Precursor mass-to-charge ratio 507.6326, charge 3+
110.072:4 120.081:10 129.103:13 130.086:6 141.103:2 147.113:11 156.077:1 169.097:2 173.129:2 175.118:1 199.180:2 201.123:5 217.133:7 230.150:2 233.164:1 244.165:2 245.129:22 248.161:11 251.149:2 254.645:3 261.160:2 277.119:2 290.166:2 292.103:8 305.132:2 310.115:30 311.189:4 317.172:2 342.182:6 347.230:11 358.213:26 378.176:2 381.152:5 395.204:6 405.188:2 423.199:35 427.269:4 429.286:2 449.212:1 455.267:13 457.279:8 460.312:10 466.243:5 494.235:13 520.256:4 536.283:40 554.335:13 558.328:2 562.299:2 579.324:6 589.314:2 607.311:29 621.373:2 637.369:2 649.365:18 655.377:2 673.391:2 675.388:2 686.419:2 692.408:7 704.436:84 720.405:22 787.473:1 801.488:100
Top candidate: GDHILIAPPFIVTK
How sure: secure
Modifications: none | Elemental formula: C73H117N17O18 | Calculated mass: 1519.8762 Da | Precursor mass error: -0.2 ppm | Backbone bonds with an ion: 10 of 13 | Precursor neutral mass: 1519.876 Da | Order not shown by the fragments: G1-H3, P9-F10
Peak assignments:
Imm-H	110.072
Imm-F	120.081
y1-H2O	129.103
y1-NH3	130.086
int(AP-CO)	141.103
y1	147.113
int(AP)	169.097
int(VT-CO)	173.129
int(VT)	201.123
int(PF-CO)	217.133
y2-H2O	230.150
int(FI-CO)	233.164
int(PF)	245.129
y2	248.161
int(HI)	251.149
int(FI)	261.160
b3-H2O	292.103
b3	310.115
int(PPF)	342.182
y3	347.230
int(PFI)	358.213
a4	395.204
b4-H2O	405.188
b4	423.199
int(PPFI)	455.267
int(PFIV)	457.279
y4	460.312
b5	536.283
int(PPFIV)	554.335
int(PFIVT)	558.328
a6	621.373
b12++	637.369
b6	649.365
int(PPFIVT)	655.377
y6-H2O	686.419
a7	692.408
y6	704.436
b7	720.405
y7	801.488

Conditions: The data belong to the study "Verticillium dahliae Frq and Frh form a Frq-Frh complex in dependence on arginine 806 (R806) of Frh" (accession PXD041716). Species of origin: Verticillium dahliae JR2. Recorded for this sample: strain: JR2; material: mycelium; medium: simulated xylem medium; time: 2 days; extract: GFP pull-down eluate. Protein cleavage by trypsin. Instrument = Q Exactive HF. Peaks come from MaxQuant's processed lists, in which most multiply charged fragments are given as 1+.